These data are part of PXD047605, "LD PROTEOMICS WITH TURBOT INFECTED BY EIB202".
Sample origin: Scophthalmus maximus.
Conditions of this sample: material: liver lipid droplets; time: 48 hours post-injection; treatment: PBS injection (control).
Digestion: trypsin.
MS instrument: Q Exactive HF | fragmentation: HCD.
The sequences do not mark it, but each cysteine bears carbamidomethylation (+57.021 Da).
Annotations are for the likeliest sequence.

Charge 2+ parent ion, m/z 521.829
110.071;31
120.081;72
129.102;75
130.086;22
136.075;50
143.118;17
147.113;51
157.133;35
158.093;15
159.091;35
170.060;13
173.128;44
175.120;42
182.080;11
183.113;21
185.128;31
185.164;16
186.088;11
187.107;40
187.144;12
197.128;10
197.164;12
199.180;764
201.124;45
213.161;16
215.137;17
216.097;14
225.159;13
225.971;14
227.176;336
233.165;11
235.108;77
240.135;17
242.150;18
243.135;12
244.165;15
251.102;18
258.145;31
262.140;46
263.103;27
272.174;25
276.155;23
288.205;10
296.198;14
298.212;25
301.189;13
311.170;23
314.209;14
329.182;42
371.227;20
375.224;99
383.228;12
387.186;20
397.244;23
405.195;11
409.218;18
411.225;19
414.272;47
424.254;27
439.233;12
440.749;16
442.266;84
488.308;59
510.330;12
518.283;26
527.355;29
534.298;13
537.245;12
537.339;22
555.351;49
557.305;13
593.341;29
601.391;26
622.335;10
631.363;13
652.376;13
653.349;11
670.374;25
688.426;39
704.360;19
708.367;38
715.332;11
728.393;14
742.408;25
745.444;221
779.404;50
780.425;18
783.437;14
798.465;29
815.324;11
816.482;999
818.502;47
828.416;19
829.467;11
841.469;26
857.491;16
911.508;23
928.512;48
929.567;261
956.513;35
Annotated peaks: y8 = 816.482, a2 = 199.180, b2 = 227.176, y9 = 929.567, y7 = 745.444, y3 = 375.224, b5 = 442.266, y1-H2O = 129.102, y4 = 488.308, y1 = 147.113, b6 = 555.351, a5 = 414.272, y2 = 262.140, internal SL = 201.124, internal SL-CO = 173.128, internal LAGS = 329.182, y6 = 688.426, internal LA-CO = 157.133, internal LA = 185.128, internal GSL = 258.145, y8-H2O = 798.465, a6 = 527.355, b5-H2O = 424.254, y5 = 601.391, b3 = 298.212, b6-H2O = 537.339, y1-NH3 = 130.086, internal SL-H2O = 183.113, internal GSLL = 371.227, internal LAG = 242.150, internal GSL-H2O = 240.135, internal SLL-H2O = 296.198, internal SLL = 314.209, internal AGS = 216.097
Proposed peptide: ILAGSLLLDK
Posterior probability: 99%
Alternative assignments: none close
Modified residues: none; Elemental formula: C48H87N11O14; Intensity explained: 72%; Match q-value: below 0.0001; Measured neutral mass: 1041.643 Da
Likely interfering peptide: DFADAISFR (2+), giving y1 = 175.120, b2 = 263.103, y3 = 409.218, y5 = 593.341, y6 = 708.367, y7 = 779.404